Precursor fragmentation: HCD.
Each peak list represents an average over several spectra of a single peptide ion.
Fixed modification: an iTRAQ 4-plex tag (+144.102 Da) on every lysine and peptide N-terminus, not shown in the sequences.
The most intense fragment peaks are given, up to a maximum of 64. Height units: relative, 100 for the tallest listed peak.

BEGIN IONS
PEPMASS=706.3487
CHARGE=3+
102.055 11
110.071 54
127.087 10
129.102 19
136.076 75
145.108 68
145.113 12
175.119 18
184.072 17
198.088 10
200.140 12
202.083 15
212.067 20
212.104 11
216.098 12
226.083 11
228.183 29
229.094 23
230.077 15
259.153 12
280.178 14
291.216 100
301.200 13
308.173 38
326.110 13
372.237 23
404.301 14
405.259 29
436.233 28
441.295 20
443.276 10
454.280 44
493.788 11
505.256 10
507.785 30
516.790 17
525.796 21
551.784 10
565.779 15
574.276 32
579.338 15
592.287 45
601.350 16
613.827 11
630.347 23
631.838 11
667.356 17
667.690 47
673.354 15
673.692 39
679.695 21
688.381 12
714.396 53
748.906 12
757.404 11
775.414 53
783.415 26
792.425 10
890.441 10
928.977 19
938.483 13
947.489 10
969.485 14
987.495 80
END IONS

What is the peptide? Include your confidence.
YQSS[Phospho]PAKPDSSFYK, fairly high; else YQS[Phospho]SPAKPDSSFYK, very low

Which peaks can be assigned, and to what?
y1 at 291.216, y7 at 987.495, imm(Y) at 136.076, whole tag at 145.108, y5 at 775.414, y10++ at 714.396, b4-H3PO4 at 592.287, y2 at 454.280, precursor-H3PO4+++ at 673.692, b1 at 308.173, b2 at 436.233, y8++ at 630.347, int(PAK) at 441.295, b7-H3PO4++ at 516.790, y3 at 601.350, b7++ at 565.779, a1 at 280.178, y7-H2O at 969.485, y11-H3PO4++ at 748.906, int(QS) at 216.098, y4 at 688.381, y5-H2O at 757.404, int(QS-H2O) at 198.088, y12-H3PO4++ at 792.425, b3-H2O at 505.256, y6 at 890.441

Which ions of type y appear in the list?
y1, y2, y3, y4, y5, y6, y7, y8 and y10.

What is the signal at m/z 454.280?
m/z: 454.280 | Ion: y2 | Description: the last 2 residues (YK), charge 1+

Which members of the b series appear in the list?
b1, b2 and b7.